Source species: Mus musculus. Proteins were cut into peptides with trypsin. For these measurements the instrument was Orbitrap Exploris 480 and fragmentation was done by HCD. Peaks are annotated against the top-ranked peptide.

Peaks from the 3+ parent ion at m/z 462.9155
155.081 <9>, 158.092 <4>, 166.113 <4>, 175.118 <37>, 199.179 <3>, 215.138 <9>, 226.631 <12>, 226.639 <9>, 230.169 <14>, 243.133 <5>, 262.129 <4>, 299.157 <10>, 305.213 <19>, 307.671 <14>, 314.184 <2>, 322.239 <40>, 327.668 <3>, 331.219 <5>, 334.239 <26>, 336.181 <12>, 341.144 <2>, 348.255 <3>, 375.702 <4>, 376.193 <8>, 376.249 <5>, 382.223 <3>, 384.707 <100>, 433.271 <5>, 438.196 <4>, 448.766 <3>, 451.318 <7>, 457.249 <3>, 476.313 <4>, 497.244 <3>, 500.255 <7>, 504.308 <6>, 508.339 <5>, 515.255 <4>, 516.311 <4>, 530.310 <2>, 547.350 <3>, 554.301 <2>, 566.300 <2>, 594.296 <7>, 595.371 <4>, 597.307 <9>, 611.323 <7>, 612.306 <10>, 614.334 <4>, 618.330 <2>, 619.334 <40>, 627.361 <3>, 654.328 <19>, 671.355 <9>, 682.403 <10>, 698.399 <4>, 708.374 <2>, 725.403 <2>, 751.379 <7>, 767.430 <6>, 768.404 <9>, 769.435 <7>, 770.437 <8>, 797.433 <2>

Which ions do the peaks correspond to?
175.118 y1 +R; 331.219 y2 +R; 166.113 y2^2; 614.334 y5 +PGE; 307.671 y5^2; 671.355 y6 +G; 336.181 y6^2; 768.404 y7 +P; 384.707 y7^2; 376.249 b1 +(tmtpro)-A; 433.271 b2 +G; 504.308 b3 +A; 619.334 b4 +D; 158.092 y1-17; 500.255 y4-17; 597.307 y5-17; 299.157 y5-17^2; 654.328 y6-17; 327.668 y6-17^2; 751.379 y7-17; 375.702 y7-18^2; 376.193 y7-17^2; 497.244 y10-18^2; 348.255 a1; 476.313 a3; 155.081 internal PG; 341.144 internal GADP; 438.196 internal PGPGE; 594.296 internal PGPGER; 305.213 whole tag

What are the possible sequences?
#1 (tmtpro)-AGADPGPGERR - very strong

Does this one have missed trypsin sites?
The chain stayed uncut after R10, which makes 1.